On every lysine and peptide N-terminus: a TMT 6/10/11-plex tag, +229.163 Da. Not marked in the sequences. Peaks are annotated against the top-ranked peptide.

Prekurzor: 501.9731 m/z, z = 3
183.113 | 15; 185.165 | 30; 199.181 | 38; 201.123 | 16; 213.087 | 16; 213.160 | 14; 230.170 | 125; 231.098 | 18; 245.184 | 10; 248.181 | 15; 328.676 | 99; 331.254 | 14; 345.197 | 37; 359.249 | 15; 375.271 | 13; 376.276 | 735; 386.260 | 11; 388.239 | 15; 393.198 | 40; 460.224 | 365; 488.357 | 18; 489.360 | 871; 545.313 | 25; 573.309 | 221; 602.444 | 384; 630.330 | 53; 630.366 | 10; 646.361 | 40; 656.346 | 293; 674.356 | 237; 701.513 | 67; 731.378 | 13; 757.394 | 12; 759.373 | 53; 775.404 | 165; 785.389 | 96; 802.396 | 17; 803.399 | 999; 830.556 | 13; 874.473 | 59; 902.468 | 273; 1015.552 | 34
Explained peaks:
376.276,y1
489.360,y2
245.184,y2 2+
602.444,y3
701.513,y4
830.556,y5
345.197,b1
460.224,b2
573.309,b3
674.356,b4
803.399,b5
902.468,b6
1015.552,b7
359.249,y1-NH3
656.346,b4-H2O
785.389,b5-H2O
545.313,a3
646.361,a4
775.404,a5
874.473,a6
185.165,internal VL-CO
213.087,internal TE-H2O
213.160,internal VL
231.098,internal TE
230.170,tag ion
ID: DDLTEVLLK, 99%
PTMs: only the fixed ones | Theoretical neutral mass: 1502.8962 Da | Precursor error: +0.9 ppm | Organism: Drosophila melanogaster

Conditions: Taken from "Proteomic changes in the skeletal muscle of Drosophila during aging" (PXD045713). The sample comes from Drosophila melanogaster. Recorded for this sample: run type: fraction series; strain: w1118; material: thorax (skeletal muscle), male; mixed conditions: age 1 week and 8 weeks; fraction: 15. Peptides were produced with trypsin as the protease. The measurements used Orbitrap Fusion as the mass spectrometer and HCD for fragmentation.